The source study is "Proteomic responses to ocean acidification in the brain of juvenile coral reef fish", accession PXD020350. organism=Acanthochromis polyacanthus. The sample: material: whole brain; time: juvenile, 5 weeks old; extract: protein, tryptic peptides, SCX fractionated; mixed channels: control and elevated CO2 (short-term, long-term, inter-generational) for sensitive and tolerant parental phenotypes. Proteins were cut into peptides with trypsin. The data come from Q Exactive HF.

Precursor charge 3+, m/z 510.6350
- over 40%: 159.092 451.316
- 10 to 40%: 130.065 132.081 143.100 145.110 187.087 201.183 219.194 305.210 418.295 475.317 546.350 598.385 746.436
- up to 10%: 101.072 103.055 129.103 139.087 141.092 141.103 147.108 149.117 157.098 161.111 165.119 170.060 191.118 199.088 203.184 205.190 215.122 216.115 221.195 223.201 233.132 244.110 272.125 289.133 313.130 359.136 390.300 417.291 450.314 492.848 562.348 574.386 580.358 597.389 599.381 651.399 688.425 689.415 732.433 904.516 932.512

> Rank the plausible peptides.
[iTRAQ8plex]-LGVDGWFK[iTRAQ8plex] (high)

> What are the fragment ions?
129.103 int GV-CO
157.098 int GV
159.092 imm(W)
272.125 int GVD
305.210 cleaved tag
359.136 int DGW
390.300 a1
418.295 b1
451.316 y1
475.317 b2
574.386 b3
598.385 y2
689.415 b4
746.436 b5
904.516 a6
932.512 b6